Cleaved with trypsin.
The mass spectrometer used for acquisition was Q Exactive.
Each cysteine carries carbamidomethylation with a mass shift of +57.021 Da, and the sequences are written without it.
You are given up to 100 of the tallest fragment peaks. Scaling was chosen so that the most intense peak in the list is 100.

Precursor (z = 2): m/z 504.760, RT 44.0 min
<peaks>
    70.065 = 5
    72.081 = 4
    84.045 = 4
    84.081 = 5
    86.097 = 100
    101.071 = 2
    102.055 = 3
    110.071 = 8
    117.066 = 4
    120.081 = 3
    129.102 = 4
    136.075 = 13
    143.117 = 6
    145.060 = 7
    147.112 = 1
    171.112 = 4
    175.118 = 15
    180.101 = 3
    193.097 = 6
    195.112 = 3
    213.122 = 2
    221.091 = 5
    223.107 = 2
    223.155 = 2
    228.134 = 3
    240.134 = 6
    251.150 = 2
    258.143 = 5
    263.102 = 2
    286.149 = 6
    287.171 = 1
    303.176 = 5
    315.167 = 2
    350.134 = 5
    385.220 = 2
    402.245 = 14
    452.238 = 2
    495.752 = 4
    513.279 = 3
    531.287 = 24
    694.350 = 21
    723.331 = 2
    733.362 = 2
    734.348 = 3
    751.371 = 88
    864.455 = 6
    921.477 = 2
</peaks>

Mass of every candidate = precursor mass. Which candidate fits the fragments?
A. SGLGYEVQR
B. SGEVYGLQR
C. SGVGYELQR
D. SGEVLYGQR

Result: A, SGLGYEVQR.

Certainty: confident
Explained peaks: {"175.12": "y1", "303.18": "y2", "402.25": "y3", "531.29": "y4", "694.35": "y5", "751.37": "y6", "864.46": "y7", "921.48": "y8", "145.06": "b2", "258.14": "b3", "315.17": "b4", "286.15": "y2-NH3", "385.22": "y3-NH3", "513.28": "y4-H2O", "733.36": "y6-H2O", "734.35": "y6-NH3", "452.24": "y8-H2O(2+)", "240.13": "b3-H2O", "117.07": "a2", "287.17": "a4", "495.75": "prec-H2O(2+)", "143.12": "int(GL-CO)", "171.11": "int(GL)", "193.10": "int(GY-CO)", "221.09": "int(GY)", "228.13": "int(VQ)", "350.13": "int(GYE)", "72.08": "V immonium", "84.05": "E-H2O immonium", "86.10": "L/I immonium", "101.07": "Q immonium", "102.06": "E immonium", "136.08": "Y immonium"}